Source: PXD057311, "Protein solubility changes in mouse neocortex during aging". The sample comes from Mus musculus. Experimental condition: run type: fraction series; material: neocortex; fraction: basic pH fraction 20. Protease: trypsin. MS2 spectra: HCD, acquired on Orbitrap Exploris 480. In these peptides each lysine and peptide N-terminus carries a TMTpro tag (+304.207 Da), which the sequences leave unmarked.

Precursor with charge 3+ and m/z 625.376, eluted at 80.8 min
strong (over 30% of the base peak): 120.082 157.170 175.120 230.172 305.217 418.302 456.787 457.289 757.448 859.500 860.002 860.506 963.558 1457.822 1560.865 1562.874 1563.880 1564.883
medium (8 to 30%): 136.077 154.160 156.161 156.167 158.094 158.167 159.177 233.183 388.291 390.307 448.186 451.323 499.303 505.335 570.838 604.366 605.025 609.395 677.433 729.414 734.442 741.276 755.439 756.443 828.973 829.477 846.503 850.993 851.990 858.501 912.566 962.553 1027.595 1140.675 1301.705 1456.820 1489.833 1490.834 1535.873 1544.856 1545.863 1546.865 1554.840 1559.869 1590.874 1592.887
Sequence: ISTQLDFASKR - confident, 99%
PTMs: only the fixed ones
Calculated monoisotopic mass: 1873.0918 Da
Backbone bonds with an ion: 6 of 10
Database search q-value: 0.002
Neutral mass: 1873.106 Da
Marked peaks: 175.120 is y1 | 418.302 is b1 | 305.217 is tag ion | 457.289 is y5(2+) 13C | 120.082 is immonium F | 456.787 is y5(2+) | 570.838 is y7(2+) | 390.307 is a1 | 734.442 is b4 | 962.553 is b6 | 912.566 is y5 | 505.335 is b2 | 1456.820 is y10 | 1027.595 is y6 | 1140.675 is y7 | 677.433 is y3-NH3 | 158.094 is y1-NH3